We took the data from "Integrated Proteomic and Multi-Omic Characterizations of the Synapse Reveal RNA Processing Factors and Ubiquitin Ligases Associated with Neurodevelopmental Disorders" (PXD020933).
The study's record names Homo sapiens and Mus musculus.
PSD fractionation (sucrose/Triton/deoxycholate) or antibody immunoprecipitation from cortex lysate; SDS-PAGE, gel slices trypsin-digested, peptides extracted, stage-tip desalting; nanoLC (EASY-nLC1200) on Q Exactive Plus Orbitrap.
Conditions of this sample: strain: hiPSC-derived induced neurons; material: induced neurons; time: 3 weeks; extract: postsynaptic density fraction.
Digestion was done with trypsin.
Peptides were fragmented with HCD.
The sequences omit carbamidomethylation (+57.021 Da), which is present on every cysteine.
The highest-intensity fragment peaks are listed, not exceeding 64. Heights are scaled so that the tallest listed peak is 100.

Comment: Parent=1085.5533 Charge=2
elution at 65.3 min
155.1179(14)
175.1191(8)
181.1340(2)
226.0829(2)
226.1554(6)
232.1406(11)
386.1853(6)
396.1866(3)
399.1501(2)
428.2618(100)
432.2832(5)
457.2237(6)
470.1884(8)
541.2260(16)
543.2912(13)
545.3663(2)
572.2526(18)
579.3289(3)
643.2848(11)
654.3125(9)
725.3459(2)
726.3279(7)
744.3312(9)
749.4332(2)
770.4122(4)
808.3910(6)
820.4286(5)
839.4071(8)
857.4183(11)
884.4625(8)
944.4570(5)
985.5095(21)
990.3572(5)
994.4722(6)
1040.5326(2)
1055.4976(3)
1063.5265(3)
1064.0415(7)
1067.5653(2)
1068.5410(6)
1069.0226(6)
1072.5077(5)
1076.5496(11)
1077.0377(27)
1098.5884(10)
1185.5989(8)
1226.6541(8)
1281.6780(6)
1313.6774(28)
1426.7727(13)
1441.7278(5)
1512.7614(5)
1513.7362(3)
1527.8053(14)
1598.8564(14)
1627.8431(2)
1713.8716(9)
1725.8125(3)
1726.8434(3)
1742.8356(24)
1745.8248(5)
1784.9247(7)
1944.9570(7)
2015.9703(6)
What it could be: {"[+26.0157]-KACADATLSQITNNIDPVGR": 0.90}
Mods: an acetaldehyde adduct on the N-terminus
Bond coverage: 17 of 19
Measured neutral mass: 2169.092 Da
Ions assigned:
155.1179 → b1
175.1191 → y1
226.1554 → b2
232.1406 → y2
386.1853 → b3
428.2618 → y4
457.2237 → b4
543.2912 → y5
572.2526 → b5
643.2848 → b6
726.3279 → b7-H2O
744.3312 → b7
770.4122 → y7
839.4071 → b8-H2O
857.4183 → b8
884.4625 → y8
944.4570 → b9
985.5095 → y9
1055.4976 → b10-NH3
1072.5077 → b10
1076.5496 → parent-H2O++
1077.0377 → parent-NH3++
1098.5884 → y10
1185.5989 → b11
1226.6541 → y11
1313.6774 → y12
1426.7727 → y13
1527.8053 → y14
1598.8564 → y15
1627.8431 → b15
1713.8716 → y16
1725.8125 → b16-NH3
1742.8356 → b16
1784.9247 → y17
1944.9570 → y18
2015.9703 → y19